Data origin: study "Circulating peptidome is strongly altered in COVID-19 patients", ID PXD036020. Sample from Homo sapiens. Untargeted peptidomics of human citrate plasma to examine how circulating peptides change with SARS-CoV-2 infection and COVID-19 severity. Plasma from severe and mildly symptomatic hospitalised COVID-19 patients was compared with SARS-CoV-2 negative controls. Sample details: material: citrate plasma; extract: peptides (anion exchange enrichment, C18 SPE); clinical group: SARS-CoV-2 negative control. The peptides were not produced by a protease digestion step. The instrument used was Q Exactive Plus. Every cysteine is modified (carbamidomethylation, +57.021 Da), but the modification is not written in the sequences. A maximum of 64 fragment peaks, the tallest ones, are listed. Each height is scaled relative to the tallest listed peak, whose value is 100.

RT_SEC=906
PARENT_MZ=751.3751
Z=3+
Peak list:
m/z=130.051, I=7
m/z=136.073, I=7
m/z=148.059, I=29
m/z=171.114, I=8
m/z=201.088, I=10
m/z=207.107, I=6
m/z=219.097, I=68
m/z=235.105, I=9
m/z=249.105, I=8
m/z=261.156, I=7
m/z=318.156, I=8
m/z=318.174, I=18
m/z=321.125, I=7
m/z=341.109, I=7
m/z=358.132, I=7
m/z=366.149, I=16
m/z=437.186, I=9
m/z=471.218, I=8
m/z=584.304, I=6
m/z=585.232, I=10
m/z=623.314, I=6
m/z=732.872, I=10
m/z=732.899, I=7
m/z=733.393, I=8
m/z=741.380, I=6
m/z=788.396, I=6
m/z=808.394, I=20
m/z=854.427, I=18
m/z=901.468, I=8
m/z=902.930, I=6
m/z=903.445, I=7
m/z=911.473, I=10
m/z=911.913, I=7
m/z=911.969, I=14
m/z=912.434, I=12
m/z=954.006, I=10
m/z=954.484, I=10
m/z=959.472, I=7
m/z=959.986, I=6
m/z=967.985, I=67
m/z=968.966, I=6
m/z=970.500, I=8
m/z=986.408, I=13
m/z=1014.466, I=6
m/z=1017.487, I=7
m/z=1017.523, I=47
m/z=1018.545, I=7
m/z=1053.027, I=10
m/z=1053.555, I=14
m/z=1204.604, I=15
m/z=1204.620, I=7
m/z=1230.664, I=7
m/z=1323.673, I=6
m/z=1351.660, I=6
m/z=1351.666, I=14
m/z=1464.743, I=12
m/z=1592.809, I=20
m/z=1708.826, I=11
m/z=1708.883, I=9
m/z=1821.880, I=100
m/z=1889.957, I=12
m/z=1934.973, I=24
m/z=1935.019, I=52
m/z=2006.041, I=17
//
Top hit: YAMAKKDPEGLFLQDNIVAE (99%)
Molecular formula: C101H158N24O32S
Calculated mass: 2251.1195 Da
Precursor error: -7.1 ppm
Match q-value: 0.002
Protein match: Retinol-binding protein 4 (RBP4, P02753)
Protein's organism: Homo sapiens
Residues the ladder does not order: Y1-A2, K5-D7, P8-L11
Interpreted peaks:
148.059	y1+
219.097	y2+
901.468	y8+
235.105	b2+
366.149	b3+
437.186	b4+
808.394	b7+
1204.604	b11+
1351.666	b12+
1464.743	b13+
732.872	b13++
1592.809	b14+
854.427	b15++
1821.880	b16+
1934.973	b17+
967.985	b17++
1017.523	b18++
1053.027	b19++
130.051	y1-H2O+
201.088	y2-H2O+
1017.487	b9-NH3+
788.396	b14-NH3++
902.930	b16-NH3++
959.472	b17-NH3++
1323.673	a12+
171.114	int. GL
358.132	int. QDN
471.218	int. LQDN
136.073	imm Y